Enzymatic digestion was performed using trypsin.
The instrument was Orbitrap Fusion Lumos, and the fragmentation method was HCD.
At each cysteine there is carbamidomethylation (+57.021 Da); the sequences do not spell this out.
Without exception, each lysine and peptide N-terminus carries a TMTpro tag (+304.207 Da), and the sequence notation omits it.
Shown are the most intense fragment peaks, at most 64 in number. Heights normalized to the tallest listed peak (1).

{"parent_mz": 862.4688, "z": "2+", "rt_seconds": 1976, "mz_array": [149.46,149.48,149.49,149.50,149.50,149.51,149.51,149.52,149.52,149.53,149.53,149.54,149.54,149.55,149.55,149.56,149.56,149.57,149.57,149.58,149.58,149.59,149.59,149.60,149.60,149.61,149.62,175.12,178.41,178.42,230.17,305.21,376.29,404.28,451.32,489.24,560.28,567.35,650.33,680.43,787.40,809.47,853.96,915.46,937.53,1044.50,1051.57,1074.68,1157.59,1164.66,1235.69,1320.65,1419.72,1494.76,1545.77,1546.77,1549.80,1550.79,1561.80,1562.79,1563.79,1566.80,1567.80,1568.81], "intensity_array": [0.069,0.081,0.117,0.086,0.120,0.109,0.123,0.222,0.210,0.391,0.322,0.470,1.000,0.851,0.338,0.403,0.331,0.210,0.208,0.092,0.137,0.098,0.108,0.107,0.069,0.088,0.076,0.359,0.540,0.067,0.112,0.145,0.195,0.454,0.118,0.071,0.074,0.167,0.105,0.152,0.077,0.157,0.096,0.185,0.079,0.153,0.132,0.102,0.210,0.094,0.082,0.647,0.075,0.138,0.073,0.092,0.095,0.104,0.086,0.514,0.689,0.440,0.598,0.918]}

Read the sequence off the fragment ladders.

Precursor m/z 862.4688, charge 2+, neutral mass 1722.923 Da.

Stepping through the y ions from the C-terminus, beginning from water plus a proton (19.018):
y1 175.12: +156.10 = R
y(n) 489.24: +314.12 = possibly Q + W (order not shown)
y(n) 560.28: +71.04 = A
y(n) 787.40: +227.12 = possibly A + R, or L/I + N, or Q + V (order not shown)
y(n) 915.46: +128.06 = Q
y(n) 1044.50: +129.04 = E
y(n) 1157.59: +113.09 = L/I
y(n) 1320.65: +163.06 = Y
Mass difference, last y ion to MH+: 403.28 = V with the terminal +304.21

b ions in order from the N-terminus, measured from a proton (1.007):
b1 404.28: +403.27 = V with the terminal +304.21
b2 567.35: +163.07 = Y
b3 680.43: +113.08 = L/I
b4 809.47: +129.04 = E
b5 937.53: +128.06 = Q
b6 1051.57: +114.04 = N
b7 1164.66: +113.09 = L/I
b8 1235.69: +71.03 = A

These steps get as far as VYLEQNLA[314.12]R, leaving the gaps open. Any L could be I.

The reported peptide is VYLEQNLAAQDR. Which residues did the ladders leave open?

AQD accounts for the 314.12 gap (calc. 314.123).
Total: 1722.923 Da calculated, 1722.923 Da from the precursor.

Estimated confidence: 0.99
Fragment annotation: 175.12 is y1+, 305.21 is whole tag, 376.29 is a1+, 404.28 is b1+, 489.24 is y4+, 560.28 is y5+, 567.35 is b2+, 680.43 is b3+, 787.40 is y7+, 809.47 is b4+, 853.96 is parent-NH3++, 915.46 is y8+, 937.53 is b5+, 1044.50 is y9+, 1051.57 is b6+, 1157.59 is y10+, 1164.66 is b7+, 1235.69 is b8+, 1320.65 is y11+